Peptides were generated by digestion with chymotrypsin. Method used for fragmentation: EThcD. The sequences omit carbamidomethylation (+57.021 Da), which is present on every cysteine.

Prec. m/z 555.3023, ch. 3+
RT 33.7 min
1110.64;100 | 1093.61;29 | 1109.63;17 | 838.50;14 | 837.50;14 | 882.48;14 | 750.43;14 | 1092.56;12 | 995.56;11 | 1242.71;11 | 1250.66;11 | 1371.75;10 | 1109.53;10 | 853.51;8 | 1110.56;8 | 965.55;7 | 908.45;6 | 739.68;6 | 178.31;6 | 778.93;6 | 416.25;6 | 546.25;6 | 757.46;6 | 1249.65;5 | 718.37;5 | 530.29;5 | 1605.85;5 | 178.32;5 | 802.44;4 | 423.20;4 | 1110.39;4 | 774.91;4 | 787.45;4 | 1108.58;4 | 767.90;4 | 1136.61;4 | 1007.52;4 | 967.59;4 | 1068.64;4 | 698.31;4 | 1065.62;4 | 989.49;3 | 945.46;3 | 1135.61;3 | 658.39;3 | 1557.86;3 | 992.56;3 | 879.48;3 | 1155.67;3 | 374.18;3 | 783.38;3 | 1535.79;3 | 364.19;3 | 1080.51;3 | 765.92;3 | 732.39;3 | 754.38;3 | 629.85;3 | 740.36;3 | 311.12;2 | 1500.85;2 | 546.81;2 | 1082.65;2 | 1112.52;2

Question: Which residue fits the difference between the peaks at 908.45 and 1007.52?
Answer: Spacing 99.07 -> valine (V), residue mass 99.07.

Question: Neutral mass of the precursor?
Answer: Taking the proton mass 1.00728 off the m/z and then multiplying by 3 gives 1662.885 Da.

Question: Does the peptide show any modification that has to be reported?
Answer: No, nothing to report.

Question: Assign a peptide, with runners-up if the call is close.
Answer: LSPTNKVIPTSSEKY
Estimated probability: 99%

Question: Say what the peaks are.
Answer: 732.39 y_13++ | 423.20 z_3 | 698.31 z_6 | 908.45 z_8 | 1007.52 z_9 | 1135.61 z_10 | 1249.65 z_11 | 767.90 z_14++ | 853.51 b_8 | 416.25 c_4 | 530.29 c_5 | 658.39 c_6 | 757.46 c_7 | 967.59 c_9 | 1068.64 c_10 | 1155.67 c_11 | 1242.71 c_12 | 1371.75 c_13 | 750.43 c_14++ | 1136.61 z_10+H | 1250.66 z_11+H | 1535.79 z_14+H

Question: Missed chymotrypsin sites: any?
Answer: Missed sites: 1, after L1.